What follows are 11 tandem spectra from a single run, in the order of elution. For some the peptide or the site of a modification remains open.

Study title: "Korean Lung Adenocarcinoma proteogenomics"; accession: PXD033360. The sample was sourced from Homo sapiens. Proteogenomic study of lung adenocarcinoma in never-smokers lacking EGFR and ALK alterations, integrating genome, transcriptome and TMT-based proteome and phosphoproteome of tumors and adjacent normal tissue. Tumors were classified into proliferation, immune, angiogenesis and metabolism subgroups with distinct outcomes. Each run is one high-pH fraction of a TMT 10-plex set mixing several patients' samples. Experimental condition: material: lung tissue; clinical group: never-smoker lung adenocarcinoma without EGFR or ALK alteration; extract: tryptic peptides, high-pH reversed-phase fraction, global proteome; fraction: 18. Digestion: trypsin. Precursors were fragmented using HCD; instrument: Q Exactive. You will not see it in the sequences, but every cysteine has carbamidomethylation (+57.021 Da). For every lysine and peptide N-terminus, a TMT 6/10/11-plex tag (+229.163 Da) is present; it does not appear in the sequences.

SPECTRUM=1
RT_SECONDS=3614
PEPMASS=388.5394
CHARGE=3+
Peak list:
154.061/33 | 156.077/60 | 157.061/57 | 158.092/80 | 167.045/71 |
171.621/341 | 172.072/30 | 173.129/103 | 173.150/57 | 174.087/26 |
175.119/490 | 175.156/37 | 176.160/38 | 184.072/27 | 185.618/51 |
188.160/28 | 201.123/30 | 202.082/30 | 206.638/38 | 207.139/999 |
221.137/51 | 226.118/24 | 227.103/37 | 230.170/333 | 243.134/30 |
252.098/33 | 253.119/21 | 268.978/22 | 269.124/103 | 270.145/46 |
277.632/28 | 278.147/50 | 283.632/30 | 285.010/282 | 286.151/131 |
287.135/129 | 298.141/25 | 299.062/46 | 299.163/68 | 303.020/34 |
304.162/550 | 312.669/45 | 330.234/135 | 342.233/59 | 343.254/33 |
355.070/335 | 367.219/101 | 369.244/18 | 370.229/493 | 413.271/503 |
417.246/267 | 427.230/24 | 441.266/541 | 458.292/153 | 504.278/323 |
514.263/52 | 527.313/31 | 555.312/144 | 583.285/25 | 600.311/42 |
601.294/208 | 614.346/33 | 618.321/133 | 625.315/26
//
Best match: no confident match

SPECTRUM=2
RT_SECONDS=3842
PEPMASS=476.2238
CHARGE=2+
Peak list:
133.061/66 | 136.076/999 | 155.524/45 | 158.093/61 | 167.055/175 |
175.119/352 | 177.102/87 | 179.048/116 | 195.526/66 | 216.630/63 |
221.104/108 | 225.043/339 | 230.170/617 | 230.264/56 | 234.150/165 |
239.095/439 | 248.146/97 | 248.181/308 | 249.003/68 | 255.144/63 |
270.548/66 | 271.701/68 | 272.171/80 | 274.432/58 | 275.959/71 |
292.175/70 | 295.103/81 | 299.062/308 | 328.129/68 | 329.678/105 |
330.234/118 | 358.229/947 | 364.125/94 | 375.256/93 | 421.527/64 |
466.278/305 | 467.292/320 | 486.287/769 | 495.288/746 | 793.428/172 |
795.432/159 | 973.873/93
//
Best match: no peptide assigned

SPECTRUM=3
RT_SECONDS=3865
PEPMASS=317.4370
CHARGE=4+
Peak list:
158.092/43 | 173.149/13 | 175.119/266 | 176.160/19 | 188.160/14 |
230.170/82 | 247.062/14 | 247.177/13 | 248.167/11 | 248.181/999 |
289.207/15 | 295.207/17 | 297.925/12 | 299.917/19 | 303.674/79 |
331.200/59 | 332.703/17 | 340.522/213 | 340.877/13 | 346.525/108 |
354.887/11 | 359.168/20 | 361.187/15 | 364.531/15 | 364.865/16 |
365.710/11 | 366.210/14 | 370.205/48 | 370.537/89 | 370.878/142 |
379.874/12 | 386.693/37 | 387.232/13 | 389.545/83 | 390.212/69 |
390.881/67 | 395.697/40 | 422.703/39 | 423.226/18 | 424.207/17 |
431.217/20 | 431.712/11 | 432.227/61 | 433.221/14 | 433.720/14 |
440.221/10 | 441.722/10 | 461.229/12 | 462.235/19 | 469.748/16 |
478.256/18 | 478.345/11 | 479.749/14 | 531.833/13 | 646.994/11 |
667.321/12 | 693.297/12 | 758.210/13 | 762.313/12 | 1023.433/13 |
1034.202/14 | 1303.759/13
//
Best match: not identified

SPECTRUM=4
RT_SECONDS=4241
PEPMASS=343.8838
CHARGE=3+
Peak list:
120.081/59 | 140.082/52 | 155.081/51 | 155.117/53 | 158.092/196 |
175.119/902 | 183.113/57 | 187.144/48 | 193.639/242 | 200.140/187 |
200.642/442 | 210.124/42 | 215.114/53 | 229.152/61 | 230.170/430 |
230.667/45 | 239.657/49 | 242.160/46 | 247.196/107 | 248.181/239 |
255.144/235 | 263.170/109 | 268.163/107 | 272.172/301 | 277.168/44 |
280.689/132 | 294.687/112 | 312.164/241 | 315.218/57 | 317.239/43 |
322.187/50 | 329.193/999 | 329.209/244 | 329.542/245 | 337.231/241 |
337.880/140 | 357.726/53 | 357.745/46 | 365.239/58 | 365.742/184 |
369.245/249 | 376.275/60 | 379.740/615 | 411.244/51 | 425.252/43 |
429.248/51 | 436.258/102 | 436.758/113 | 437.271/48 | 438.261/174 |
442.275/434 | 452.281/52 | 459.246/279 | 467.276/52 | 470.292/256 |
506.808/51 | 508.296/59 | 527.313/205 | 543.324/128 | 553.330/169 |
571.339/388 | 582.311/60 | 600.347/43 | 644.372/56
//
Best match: TTRLGPR, 65%
Labelled peaks: GP internal (155.081), y1-NH3 (158.092), y1 (175.119), intact tag (230.170), y2-NH3 (255.144), LGP internal (268.163), y2 (272.172), b3^2 (294.687), y3-NH3 (312.164), y3 (329.193), p-H2O^3 (337.880), b5^2 (379.740), y4-NH3 (425.252), y4 (442.275), b3-NH3 (571.339)

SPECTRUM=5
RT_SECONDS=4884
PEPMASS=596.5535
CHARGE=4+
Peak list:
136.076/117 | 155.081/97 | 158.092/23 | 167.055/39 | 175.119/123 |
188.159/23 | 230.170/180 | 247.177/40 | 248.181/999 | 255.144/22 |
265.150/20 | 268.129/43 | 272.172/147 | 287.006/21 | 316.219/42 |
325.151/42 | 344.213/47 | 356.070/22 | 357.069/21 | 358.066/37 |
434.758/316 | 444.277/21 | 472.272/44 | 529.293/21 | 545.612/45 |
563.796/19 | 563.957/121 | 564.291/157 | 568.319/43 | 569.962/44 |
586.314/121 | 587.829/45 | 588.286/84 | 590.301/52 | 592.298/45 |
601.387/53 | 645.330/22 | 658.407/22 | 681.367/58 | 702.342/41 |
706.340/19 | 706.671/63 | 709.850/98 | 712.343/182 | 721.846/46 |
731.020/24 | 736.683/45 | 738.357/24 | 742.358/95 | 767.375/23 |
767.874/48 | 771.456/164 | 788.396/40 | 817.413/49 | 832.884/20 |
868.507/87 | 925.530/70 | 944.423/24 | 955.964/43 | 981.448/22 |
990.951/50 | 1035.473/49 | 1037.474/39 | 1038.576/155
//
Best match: unidentified

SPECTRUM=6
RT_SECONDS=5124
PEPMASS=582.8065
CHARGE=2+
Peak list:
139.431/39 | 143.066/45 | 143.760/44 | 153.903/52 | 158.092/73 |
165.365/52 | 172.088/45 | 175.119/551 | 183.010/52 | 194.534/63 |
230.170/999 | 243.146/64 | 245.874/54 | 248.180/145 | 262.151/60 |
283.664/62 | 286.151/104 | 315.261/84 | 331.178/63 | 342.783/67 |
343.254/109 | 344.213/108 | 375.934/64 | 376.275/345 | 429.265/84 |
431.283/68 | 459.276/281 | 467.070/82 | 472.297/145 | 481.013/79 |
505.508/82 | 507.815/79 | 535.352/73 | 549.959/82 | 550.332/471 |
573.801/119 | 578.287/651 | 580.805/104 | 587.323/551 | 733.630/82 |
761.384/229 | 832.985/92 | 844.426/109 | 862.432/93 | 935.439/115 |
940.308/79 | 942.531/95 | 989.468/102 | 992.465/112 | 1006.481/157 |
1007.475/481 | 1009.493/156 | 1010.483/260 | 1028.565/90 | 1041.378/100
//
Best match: LEDSSTQR, 75%
Labelled peaks: y1-NH3 (158.092), y1 (175.119), intact tag (230.170), y2-NH3 (286.151), a1 (315.261), b1 (343.254), b2 (472.297), p-H2O^2 (573.801), y5 (578.287), b3 (587.323), b5 (761.384), b6-H2O (844.426), b6 (862.432)

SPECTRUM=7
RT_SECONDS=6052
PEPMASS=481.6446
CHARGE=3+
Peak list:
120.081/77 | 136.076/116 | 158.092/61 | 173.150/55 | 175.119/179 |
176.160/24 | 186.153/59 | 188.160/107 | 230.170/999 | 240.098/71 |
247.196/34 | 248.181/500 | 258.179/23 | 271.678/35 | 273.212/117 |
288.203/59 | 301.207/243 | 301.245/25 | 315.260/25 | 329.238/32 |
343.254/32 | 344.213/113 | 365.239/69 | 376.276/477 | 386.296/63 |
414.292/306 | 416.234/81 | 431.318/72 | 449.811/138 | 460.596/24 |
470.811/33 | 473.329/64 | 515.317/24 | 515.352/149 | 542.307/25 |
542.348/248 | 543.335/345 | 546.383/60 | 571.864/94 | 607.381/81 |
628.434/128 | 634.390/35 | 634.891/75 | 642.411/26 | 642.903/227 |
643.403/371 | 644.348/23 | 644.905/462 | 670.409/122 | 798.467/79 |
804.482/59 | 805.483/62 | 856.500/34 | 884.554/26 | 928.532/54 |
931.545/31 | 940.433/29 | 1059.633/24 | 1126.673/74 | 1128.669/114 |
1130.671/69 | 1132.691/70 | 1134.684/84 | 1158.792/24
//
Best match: ALQQQLRK, 90%
Order not fixed by the main ion series: L6-R7
Labelled peaks: intact tag (230.170), y2-NH3^2 (258.179), a1 (273.212), b1 (301.207), y1 (376.276), a2 (386.296), b2 (414.292), y6^2 (515.317), y2-NH3 (515.352), b3 (542.348), y7^2 (571.864), y3-NH3 (628.434), a4 (642.411), b4 (670.409), b5 (798.467), y5-NH3 (884.554)

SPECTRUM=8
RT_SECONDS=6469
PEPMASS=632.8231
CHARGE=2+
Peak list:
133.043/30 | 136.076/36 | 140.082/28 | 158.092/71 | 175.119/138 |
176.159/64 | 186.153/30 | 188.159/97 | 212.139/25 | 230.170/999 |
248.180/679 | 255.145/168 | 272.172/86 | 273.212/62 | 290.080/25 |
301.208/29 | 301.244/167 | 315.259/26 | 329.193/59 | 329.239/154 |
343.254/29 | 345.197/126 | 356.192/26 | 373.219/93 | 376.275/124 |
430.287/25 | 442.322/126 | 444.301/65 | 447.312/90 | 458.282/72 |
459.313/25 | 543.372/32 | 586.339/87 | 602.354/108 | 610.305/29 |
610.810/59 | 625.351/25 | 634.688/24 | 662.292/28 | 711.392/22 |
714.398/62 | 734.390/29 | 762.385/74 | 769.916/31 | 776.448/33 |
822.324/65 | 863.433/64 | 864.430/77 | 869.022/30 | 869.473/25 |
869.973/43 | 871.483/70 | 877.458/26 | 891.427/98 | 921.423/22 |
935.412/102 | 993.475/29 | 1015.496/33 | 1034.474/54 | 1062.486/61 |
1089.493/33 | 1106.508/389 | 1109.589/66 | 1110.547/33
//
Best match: unidentified

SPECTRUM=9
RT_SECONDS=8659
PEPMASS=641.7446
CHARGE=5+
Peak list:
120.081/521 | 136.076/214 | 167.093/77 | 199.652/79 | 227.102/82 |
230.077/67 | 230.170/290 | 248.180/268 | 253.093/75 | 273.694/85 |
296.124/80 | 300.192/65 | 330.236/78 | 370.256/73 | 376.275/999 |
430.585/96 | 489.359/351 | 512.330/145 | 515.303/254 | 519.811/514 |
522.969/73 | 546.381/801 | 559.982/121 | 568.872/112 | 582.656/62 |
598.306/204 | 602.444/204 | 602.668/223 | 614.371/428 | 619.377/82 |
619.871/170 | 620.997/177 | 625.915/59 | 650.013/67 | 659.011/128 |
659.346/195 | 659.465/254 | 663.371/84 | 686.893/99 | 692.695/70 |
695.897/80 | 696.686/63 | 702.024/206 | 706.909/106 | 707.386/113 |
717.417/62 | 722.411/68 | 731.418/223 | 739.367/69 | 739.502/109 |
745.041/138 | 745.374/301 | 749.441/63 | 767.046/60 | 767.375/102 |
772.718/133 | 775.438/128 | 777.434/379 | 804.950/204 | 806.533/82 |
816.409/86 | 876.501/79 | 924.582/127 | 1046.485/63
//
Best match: no peptide assigned

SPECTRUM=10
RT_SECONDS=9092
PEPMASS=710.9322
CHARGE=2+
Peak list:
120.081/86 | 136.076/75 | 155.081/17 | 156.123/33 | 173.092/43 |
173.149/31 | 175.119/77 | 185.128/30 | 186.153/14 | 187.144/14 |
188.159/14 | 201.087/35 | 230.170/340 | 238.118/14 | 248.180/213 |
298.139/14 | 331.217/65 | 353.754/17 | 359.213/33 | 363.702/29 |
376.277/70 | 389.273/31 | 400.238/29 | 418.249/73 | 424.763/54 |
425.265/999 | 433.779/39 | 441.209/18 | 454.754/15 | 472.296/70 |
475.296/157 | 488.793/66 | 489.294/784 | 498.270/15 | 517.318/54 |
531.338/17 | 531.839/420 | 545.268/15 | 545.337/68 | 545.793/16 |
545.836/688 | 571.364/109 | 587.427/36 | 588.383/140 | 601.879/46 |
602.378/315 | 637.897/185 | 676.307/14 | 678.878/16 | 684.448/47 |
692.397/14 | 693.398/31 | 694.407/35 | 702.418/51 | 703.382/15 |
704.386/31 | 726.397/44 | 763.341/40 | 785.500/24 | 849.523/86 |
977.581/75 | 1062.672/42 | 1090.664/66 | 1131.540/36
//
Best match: no peptide assigned

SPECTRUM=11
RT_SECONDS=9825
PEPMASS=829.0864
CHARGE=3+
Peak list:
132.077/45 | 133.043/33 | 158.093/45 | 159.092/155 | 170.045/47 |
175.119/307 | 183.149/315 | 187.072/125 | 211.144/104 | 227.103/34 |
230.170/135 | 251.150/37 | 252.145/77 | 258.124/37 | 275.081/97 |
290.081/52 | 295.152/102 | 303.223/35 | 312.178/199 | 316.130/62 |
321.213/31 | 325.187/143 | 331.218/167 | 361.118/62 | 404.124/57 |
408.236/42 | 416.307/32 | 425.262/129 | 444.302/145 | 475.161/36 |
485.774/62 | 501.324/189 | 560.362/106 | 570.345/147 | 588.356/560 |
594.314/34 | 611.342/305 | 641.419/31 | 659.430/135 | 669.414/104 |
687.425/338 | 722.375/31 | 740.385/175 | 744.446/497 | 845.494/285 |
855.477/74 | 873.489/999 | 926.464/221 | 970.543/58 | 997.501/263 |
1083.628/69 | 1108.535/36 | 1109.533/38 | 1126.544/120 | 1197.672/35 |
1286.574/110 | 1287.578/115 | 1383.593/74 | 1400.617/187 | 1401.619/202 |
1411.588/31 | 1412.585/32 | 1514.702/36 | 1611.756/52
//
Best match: none found